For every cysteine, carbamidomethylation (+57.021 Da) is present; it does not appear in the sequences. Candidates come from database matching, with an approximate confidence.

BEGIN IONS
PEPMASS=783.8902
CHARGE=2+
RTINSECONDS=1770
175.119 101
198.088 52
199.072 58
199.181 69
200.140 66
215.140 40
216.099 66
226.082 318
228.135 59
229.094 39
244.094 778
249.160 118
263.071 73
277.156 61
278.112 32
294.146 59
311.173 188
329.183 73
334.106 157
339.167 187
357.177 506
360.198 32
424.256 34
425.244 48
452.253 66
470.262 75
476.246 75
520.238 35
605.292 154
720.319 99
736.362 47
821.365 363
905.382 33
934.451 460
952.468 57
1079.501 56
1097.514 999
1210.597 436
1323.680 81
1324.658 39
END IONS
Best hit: ENIIYLTDEEATR
Estimated confidence: 99%
Close rivals: -
Modifications: none; Formula: C67H107N17O26; Calculated monoisotopic mass: 1565.7573 Da; Error: +5.4 ppm; Intensity explained: 83%; Measured neutral mass: 1565.766 Da
Annotation: {"175.119": "y1", "476.246": "y4", "605.292": "y5", "720.319": "y6", "821.365": "y7", "934.451": "y8", "1097.514": "y9", "1210.597": "y10", "1323.680": "y11", "244.094": "b2", "357.177": "b3", "470.262": "b4", "1079.501": "y9-H2O", "226.082": "b2-H2O", "339.167": "b3-H2O", "452.253": "b4-H2O", "216.099": "a2", "329.183": "a3", "200.140": "int. NI-CO", "215.140": "int. LT", "228.135": "int. NI", "249.160": "int. IY-CO", "277.156": "int. IY"}

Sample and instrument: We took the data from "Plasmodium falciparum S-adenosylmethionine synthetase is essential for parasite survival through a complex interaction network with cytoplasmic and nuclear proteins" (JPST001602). Recorded for this sample: organism: Plasmodium falciparum; strain: NF54; extract: streptavidin pull-down of biotinylated proteins; method: nanoLC-MS/MS Orbitrap Exploris 480 DDA positive mode. The protease used was trypsin. The fragmentation method was HCD.